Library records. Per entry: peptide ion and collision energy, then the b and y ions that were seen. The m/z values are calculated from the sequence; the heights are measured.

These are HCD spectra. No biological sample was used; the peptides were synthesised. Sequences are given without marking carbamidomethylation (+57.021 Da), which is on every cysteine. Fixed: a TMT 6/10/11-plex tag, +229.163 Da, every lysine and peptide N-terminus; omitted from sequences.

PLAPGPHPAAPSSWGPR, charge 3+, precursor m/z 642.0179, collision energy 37
175.119:10 (y1+); 272.172:4 (y2+); 329.193:4 (y3+); 393.698:3 (y7++)
440.307:24 (b2+); 450.269:20 (b7++); 498.795:3 (b8++); 511.344:69 (b3+)
513.262:2 (y10++); 515.273:2 (y4+); 534.314:8 (b9++); 569.832:4 (b10++)
602.305:3 (y5+); 608.397:4 (b4+); 665.418:100 (b5+); 689.337:4 (y6+)
707.355:3 (y14++); 762.471:2 (b6+); 786.389:33 (y7+); 857.426:15 (y8+)
899.530:6 (b7+); 928.464:13 (y9+); 1025.516:47 (y10+); 1162.575:3 (y11+)

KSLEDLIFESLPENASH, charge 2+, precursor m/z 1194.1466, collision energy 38
156.077:73 (y1+); 243.109:42 (y2+); 314.146:19 (y3+); 428.189:27 (y4+)
557.231:6 (y5+); 587.428:28 (b1+); 654.284:100 (y6+); 674.460:11 (b2+)
702.929:37 (b8++); 767.450:38 (b9++); 787.544:10 (b3+); 810.966:38 (b10++)
854.400:7 (y8+); 867.508:3 (b11++); 916.587:17 (b4+); 1031.614:100 (b5+)
1130.511:3 (y10+); 1144.698:44 (b6+); 1257.782:45 (b7+); 1404.850:14 (b8+)
1533.893:18 (b9+); 1620.925:14 (b10+)

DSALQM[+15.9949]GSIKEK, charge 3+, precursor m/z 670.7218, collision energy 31
345.197:100 (b1+); 376.276:100 (y1+); 431.792:56 (y3++); 432.229:33 (b2+)
488.334:48 (y4++); 503.266:57 (b3+); 505.318:59 (y2+); 531.850:29 (y5++)
560.361:87 (y6++); 616.350:90 (b4+); 633.878:37 (y7++); 697.908:40 (y8++)
744.409:62 (b5+); 753.424:37 (b10++); 754.450:34 (y9++); 789.968:24 (y10++)
817.945:53 (b11++); 833.484:73 (y11++); 862.576:46 (y3+); 948.466:7 (b7+)
975.660:14 (y4+); 1035.498:8 (b8+); 1062.692:8 (y5+); 1119.714:18 (y6+)
1148.582:7 (b9+); 1266.749:3 (y7+)

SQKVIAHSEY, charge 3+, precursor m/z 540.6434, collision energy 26
182.081:9 (y1+); 311.124:2 (y2+); 398.156:5 (y3+); 401.763:1 (b3++)
451.297:10 (b4++); 507.839:30 (b5++); 535.215:8 (y4+); 543.358:100 (b6++)
606.252:6 (y5+); 611.887:65 (b7++); 655.403:17 (b8++); 719.925:5 (b9++)
1085.708:2 (b6+)

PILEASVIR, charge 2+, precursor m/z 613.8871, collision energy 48
175.119:100 (y1+); 288.203:13 (y2+); 327.223:6 (b1+); 387.271:7 (y3+)
440.307:49 (b2+); 474.303:7 (y4+); 545.341:27 (y5+); 553.391:33 (b3+)
674.383:5 (y6+); 682.434:42 (b4+); 753.471:22 (b5+); 787.467:6 (y7+)
840.503:13 (b6+); 900.551:3 (y8+)

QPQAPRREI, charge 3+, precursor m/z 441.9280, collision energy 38
358.229:100 (b1+); 417.246:5 (y3+); 454.269:3 (b6++); 455.282:5 (b2+)
483.778:26 (y8++); 583.340:23 (b3+); 654.377:15 (b4+); 966.548:5 (y8+)

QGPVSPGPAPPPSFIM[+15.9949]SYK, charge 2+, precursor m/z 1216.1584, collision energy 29
358.229:20 (b1+); 376.276:14 (y1+); 415.250:12 (b2+); 512.303:2 (b3+)
539.339:7 (y2+); 611.371:32 (b4+); 626.371:11 (y3+); 698.403:81 (b5+)
706.378:8 (y10++); 773.406:6 (y4+); 795.456:2 (b6+); 852.478:20 (b7+)
867.460:14 (y14++); 886.491:3 (y5+); 910.976:4 (y15++); 949.530:2 (b8+)
1009.037:2 (y17++); 1020.568:100 (b9+); 1033.559:2 (y6+); 1037.548:13 (y18++)
1117.620:9 (b10+); 1314.697:12 (y9+); 1411.749:67 (y10+); 1545.826:2 (b14+)
1579.839:9 (y12+); 1636.861:3 (y13+); 1658.910:5 (b15+); 1733.913:25 (y14+)
1805.946:2 (b16+); 1820.945:7 (y15+)

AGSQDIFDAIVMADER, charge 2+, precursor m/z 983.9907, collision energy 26
175.119:23 (y1+); 301.207:14 (b1+); 304.162:100 (y2+); 419.188:4 (y3+)
445.261:5 (b3+); 490.226:5 (y4+); 573.319:8 (b4+); 621.266:6 (y5+)
688.346:44 (b5+); 720.334:7 (y6+); 801.430:10 (b6+); 904.456:55 (y8+)
948.499:8 (b7+); 1019.483:6 (y9+); 1063.526:50 (b8+); 1134.563:9 (b9+)
1166.551:7 (y10+); 1247.647:12 (b10+); 1279.635:31 (y11+); 1346.715:10 (b11+)
1394.662:7 (y12+); 1477.756:8 (b12+); 1548.793:4 (b13+); 1663.820:41 (b14+)
1666.774:8 (y15+)

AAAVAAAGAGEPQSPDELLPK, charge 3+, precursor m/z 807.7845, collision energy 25
301.207:1 (b1+); 376.276:9 (y1+); 443.282:3 (b3+); 473.328:100 (y2+)
520.813:7 (y7++); 542.350:9 (b4+); 564.329:7 (y8++); 586.413:21 (y3+)
613.387:12 (b5+); 676.885:89 (y10++); 684.424:17 (b6+); 699.497:7 (y4+)
755.461:21 (b7+); 769.917:2 (y12++); 805.435:1 (y13++); 812.483:12 (b8+)
828.539:6 (y5+); 833.946:2 (y14++); 869.465:1 (y15++); 883.520:20 (b9+)
940.541:10 (b10+); 943.566:3 (y6+); 1040.619:38 (y7+); 1069.584:99 (b11+)
1127.651:13 (y8+); 1255.710:1 (y9+); 1294.695:8 (b13+); 1352.762:25 (y10+)
1381.727:10 (b14+); 1538.826:1 (y12+)

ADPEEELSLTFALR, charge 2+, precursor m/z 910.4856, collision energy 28
175.119:8 (y1+); 301.207:8 (b1+); 416.234:100 (b2+); 607.356:1 (y5+)
642.330:3 (b4+); 720.440:1 (y6+); 771.372:4 (b5+); 807.472:3 (y7+)
900.415:3 (b6+); 920.556:4 (y8+); 1013.499:2 (b7+); 1049.599:3 (y9+)
1178.642:2 (y10+); 1213.615:1 (b9+); 1404.737:28 (y12+); 1519.764:1 (y13+)

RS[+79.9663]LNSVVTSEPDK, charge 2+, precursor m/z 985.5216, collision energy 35
376.276:100 (y1+); 386.271:20 (b1+); 491.303:3 (y2+); 588.355:60 (y3+)
717.398:6 (y4+); 780.397:2 (b4+); 804.430:7 (y5+); 905.478:12 (y6+)
1004.546:6 (y7+); 1103.615:2 (y8+); 1190.647:2 (y9+); 1304.690:3 (y10+)
1417.774:4 (y11+)

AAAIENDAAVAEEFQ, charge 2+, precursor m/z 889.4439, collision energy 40
147.076:51 (y1+); 294.145:28 (y2+); 301.207:17 (b1+); 372.244:33 (b2+)
443.282:85 (b3+); 556.366:100 (b4+); 685.408:55 (b5+); 799.451:11 (b6+)
914.478:51 (b7+); 985.515:29 (b8+); 1056.552:30 (b9+); 1155.621:4 (b10+)
1226.658:2 (b11+)

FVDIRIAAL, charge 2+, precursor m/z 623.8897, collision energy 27
203.139:1 (y2+); 377.239:3 (b1+); 430.763:4 (b5++); 476.307:1 (b2+)
487.305:1 (b6++); 522.824:3 (b7++); 543.361:1 (y5+); 558.342:6 (b8++)
591.334:100 (b3+); 656.445:99 (y6+); 771.472:1 (y7+); 870.541:2 (y8+)